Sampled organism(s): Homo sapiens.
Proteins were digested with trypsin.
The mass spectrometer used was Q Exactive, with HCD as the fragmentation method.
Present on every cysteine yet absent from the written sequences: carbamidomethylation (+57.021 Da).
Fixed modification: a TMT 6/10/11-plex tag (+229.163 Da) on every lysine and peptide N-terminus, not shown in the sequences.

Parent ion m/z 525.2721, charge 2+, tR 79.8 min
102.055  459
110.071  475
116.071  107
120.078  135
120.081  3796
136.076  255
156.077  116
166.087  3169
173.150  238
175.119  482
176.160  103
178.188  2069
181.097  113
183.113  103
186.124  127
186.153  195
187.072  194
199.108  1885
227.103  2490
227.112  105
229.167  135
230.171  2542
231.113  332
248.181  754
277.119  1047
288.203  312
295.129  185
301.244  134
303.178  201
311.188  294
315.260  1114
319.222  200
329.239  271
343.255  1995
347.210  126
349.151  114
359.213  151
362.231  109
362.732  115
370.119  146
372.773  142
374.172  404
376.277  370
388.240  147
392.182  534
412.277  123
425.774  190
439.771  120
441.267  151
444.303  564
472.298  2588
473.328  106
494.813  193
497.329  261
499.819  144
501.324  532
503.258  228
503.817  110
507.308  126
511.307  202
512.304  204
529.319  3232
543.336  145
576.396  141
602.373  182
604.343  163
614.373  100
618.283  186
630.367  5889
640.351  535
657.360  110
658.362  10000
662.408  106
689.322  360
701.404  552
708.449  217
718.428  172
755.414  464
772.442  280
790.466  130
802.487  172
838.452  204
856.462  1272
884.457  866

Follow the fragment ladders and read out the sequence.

The neutral mass of the precursor (m/z 525.2721, 2+) is 1048.530 Da.

y series, C-terminal residue first, counted from water plus a proton (19.018):
y1 166.087: +147.069 = F
y2 295.129: +129.042 = E
y3 392.182: +97.053 = P
Last y ion to MH+: 657.35 = residues left unassigned

b series read N-terminus first; origin at a proton (1.007):
b1 343.255: +342.248 = L/I with the terminal +229.16
b2 472.298: +129.043 = E
b3 529.319: +57.021 = G
b4 658.362: +129.043 = E
b5 755.414: +97.052 = P
b6 884.457: +129.043 = E
Spacing between the final b ion and MH+ minus water: 147.07 = F

The spectrum matches IEGEPEF, whose calculated mass is 1048.528 Da. The ladders do not distinguish L from I.

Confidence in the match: firm, 98%
Fragment matches: 102.06: immonium E, 120.08: immonium F, 166.09: y1, 187.07: int EG, 199.11: int EP-CO, 227.10: int EP, 230.17: whole tag, 277.12: y2-H2O, 295.13: y2, 315.26: a1, 343.26: b1, 374.17: y3-H2O, 392.18: y3, 444.30: a2, 472.30: b2, 501.32: a3, 511.31: b3-H2O, 529.32: b3, 630.37: a4, 640.35: b4-H2O, 658.36: b4, 755.41: b5, 856.46: a6, 884.46: b6